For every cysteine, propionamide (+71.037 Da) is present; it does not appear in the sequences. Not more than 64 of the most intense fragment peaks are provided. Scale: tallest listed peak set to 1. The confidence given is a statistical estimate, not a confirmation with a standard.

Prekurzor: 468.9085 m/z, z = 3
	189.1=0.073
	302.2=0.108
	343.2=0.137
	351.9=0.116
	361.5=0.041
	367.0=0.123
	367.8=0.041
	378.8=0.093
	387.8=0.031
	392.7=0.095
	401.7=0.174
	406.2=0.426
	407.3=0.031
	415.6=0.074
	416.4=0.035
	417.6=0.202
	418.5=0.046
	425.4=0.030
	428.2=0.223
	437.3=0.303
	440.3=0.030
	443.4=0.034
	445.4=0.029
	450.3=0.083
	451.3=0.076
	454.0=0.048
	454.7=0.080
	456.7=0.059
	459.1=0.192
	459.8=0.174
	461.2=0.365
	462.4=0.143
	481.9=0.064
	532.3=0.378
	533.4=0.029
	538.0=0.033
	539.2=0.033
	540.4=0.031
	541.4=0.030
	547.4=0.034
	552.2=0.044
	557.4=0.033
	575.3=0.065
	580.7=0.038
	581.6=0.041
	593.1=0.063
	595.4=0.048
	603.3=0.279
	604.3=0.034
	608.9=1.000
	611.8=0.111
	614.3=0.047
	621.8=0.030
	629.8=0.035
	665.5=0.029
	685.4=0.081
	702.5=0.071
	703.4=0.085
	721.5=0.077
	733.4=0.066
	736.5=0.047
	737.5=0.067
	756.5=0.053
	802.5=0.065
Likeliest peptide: STPFAAQVAAGDAAK
Conf.: 0.99
Could also be: none close
PTMs: none
Calculated monoisotopic mass: 1403.7045 Da
Bond coverage: 6 of 14
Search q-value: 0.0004
Precursor neutral mass: 1403.704 Da
Identified fragments:
608.9 y13^2+
532.3 y6
461.2 y5
437.3 b9^2+
603.3 y7
428.2 b9-H2O^2+
401.7 b8^2+
462.4 y5 iso1
351.9 y8^2+
302.2 y7^2+
392.7 b8-H2O^2+
703.4 b7
685.4 y8-NH3 or b7-H2O
189.1 b2
702.5 y8
575.3 b6
802.5 b8
604.3 y7 iso1
533.4 y6 iso1

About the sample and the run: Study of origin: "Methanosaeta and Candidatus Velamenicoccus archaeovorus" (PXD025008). The peptides come from proteins digested with trypsin. The fragmentation method was CID, and the measurements were made on LTQ Orbitrap Velos. The fragment scans are low resolution (about ±0.5 m/z).